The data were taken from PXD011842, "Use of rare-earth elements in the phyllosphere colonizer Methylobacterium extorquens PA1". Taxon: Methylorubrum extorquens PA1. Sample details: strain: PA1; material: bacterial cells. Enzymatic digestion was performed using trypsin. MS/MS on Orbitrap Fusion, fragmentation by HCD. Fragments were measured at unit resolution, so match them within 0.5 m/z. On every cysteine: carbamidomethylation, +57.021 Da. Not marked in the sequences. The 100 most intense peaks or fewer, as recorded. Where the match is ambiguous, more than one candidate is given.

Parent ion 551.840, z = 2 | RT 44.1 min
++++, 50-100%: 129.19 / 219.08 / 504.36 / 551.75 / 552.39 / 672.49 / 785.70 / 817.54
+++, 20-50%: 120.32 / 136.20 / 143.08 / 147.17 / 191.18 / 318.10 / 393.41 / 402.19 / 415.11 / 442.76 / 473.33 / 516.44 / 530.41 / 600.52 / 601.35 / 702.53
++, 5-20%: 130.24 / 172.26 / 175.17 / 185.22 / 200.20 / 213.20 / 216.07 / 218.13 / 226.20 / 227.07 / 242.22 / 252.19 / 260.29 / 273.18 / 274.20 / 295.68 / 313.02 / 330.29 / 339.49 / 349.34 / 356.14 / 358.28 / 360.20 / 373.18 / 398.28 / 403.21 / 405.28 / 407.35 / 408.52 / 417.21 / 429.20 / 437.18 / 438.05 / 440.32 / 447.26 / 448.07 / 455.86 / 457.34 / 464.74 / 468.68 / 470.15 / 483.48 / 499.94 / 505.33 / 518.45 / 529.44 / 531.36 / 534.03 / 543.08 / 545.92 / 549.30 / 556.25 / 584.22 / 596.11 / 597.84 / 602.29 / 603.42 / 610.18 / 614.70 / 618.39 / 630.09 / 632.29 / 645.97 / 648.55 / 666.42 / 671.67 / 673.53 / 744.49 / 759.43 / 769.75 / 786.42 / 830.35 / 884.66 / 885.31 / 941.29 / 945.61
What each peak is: 175.17 is y1, 360.20 is y3, 473.33 is y4, 530.41 is y5, 601.35 is y6, 672.49 is y7, 785.70 is y8, 393.41 is y8^2, 884.66 is y9, 442.76 is y9^2, 516.44 is y10^2, 219.08 is b2, 318.10 is b3, 191.18 is a2, 543.08 is parent-H2O^2, 531.36 is y5 13C, 602.29 is y6 13C, 673.53 is y7 13C
Leading candidate: AFVLAAGLGKR - 0.99
Mods: none
Elemental formula: C51H87N15O12
Backbone bonds with an ion: 9 of 10
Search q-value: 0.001
Stretches of unproven order: G9-K10